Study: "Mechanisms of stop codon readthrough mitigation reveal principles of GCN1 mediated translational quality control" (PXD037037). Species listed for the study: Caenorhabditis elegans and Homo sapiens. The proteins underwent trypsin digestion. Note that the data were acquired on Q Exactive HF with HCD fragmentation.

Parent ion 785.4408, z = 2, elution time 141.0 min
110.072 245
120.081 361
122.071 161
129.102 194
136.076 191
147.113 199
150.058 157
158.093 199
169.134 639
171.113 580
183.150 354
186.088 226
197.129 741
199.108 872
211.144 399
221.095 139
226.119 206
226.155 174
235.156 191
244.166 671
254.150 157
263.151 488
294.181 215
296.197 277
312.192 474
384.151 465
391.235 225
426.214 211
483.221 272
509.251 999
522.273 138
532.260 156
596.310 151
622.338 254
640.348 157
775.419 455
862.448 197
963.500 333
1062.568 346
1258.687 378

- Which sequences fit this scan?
  TPLPVVTSPGVMFPK
Confidence: confident, 99%
Alternative assignments: n/a

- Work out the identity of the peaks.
  199.11 b(2), 197.13 internal-PV, 244.17 y(2), 169.13 internal-PV-CO, 171.11 a(2), 312.19 b(3), 775.42 y(7), 211.14 internal-PL, 1258.69 y(12), 120.08 imm(F), 183.15 internal-PL-CO, 1062.57 y(10), 963.50 y(9), 296.20 internal-PVV, 391.24 y(3), 294.18 b(3)-H2O, 147.11 y(1), 862.45 y(8), 129.10 y(1)-H2O, 226.16 y(2)-H2O, 254.15 internal-PGV, 532.26 internal-PGVMF, 522.27 y(4)